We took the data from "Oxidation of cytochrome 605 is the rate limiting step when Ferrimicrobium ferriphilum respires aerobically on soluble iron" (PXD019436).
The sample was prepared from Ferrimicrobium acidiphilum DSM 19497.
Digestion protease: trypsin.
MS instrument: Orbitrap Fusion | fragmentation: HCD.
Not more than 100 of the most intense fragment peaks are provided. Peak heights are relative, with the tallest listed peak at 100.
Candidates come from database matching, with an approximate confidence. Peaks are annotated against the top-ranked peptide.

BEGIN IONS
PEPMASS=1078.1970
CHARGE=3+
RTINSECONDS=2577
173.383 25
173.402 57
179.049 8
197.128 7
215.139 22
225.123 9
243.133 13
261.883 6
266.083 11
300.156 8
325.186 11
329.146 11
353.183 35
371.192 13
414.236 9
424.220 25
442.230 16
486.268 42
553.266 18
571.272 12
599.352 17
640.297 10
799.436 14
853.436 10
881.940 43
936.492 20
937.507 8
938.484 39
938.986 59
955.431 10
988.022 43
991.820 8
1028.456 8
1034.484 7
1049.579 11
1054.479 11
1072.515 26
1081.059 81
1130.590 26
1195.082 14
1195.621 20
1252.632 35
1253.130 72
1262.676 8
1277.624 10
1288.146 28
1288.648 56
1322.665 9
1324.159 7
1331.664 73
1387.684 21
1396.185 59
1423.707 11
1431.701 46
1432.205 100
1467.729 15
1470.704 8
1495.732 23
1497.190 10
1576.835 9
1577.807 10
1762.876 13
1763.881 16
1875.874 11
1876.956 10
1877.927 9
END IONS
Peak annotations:
215.139,a2
225.123,b2-H2O
243.133,b2
300.156,b3
325.186,internal LPN
329.146,internal GAAE
353.183,b4-H2O
371.192,b4
414.236,a5
424.220,b5-H2O
442.230,b5
486.268,y4
553.266,b6-H2O
571.272,b6
599.352,y5
640.297,b7-H2O
799.436,y7
853.436,y15^2
881.940,y16^2
936.492,y8
938.484,y17^2
938.986,y17^2 isotope
988.022,y18^2
1049.579,y9
1054.479,b11-H2O
1072.515,parent-NH3^3
1081.059,y19^2
1130.590,y20^2
1252.632,y22^2
1253.130,y22^2 isotope
1262.676,y11
1288.146,y23^2
1288.648,y23^2 isotope
1322.665,y24-H2O^2
1331.664,y24^2
1387.684,y25-NH3^2
1396.185,y25^2
1431.701,y26^2
1432.205,y26^2 isotope
1470.704,b14
1495.732,y28^2
1762.876,y16
1763.881,y16 isotope
Best hit: ELGAAESADEVWVLGENEANVLHAELPNQK (99%)
Modifications: none
Formula: C140H218N38O50
Intensity explained: 81%
Bond coverage: 19 of 29
Precursor neutral mass: 3231.569 Da